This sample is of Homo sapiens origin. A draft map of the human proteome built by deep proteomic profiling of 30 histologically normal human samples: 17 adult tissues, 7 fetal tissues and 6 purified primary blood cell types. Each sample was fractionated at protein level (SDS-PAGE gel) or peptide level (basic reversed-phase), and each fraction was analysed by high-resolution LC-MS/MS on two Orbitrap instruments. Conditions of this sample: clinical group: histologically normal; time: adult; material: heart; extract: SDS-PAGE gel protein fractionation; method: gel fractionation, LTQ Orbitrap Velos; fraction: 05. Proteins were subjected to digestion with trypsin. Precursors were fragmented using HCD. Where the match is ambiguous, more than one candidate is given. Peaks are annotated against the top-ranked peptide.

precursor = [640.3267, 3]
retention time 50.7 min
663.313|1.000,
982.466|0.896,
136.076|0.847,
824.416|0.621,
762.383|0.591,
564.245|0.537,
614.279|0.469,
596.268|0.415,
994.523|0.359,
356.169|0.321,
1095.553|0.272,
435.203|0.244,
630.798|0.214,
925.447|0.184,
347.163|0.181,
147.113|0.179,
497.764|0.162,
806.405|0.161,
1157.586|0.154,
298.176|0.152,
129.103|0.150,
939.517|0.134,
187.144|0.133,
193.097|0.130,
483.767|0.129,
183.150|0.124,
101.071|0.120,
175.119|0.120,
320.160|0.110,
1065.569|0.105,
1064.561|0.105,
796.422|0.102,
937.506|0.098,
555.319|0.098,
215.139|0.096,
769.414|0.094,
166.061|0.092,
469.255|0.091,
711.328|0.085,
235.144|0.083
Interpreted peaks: {"Imm-Q": 101.07, "y1-H2O": 129.10, "Imm-Y": 136.08, "y1": 147.11, "a2": 183.15, "b3": 298.18, "GYV internal": 320.16, "y3": 435.20, "y4": 564.25, "b7-H2O": 596.27, "b7": 614.28, "y5": 663.31, "b8": 711.33, "y6": 762.38, "a9": 796.42, "b9-H2O": 806.41, "b9": 824.42, "y7": 925.45, "b10": 937.51, "y8": 982.47, "b11": 994.52, "y9": 1095.55, "b12": 1157.59}
Proposed sequence: PLSDGGSPILGYVVEC(+57.02)QK
Estimated confidence: 99%
Formula: C84H135N21O28S
Calculated monoisotopic mass: 1917.9506 Da
Intensity explained: 77%
Organism: Homo sapiens
Observed mass: 1917.958 Da
Residues the ladder does not order: P1-S3, D4-S7, C16-Q17